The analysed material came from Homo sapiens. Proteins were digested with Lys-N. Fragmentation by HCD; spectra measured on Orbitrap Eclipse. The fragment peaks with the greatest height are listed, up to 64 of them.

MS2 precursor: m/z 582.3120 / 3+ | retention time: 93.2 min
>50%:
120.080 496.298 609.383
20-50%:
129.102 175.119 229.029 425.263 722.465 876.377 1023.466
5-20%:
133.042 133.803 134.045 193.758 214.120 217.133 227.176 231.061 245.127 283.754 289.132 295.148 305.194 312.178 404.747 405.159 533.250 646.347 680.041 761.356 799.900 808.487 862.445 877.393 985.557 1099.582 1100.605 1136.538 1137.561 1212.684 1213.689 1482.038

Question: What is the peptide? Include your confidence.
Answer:
#1 KC(+57.02)PFIDDFILALHR | 99%

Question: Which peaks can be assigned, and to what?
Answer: 609.383 y5, 120.080 imm. F, 496.298 y4, 876.377 b7, 425.263 y3, 1023.466 b8, 722.465 y6, 175.119 y1, 1099.582 y9, 245.127 internal PF, 312.178 y2, 405.159 internal C(+57.02)PF, 289.132 b2, 1213.689 y10 isotope, 217.133 internal PF-CO, 1136.538 b9, 1212.684 y10, 305.194 y5++, 533.250 b4, 799.900 y13-H2O++, 231.061 internal DD, 227.176 internal IL, 646.347 b5, 761.356 b6, 295.148 y2-NH3, 133.042 imm. C(cam)

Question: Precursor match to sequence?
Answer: The expected m/z is 582.3116, making the error +0.6 ppm.

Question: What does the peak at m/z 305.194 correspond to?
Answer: mz=305.194; ion=y5++; description=the last 5 residues (LALHR), charge 2+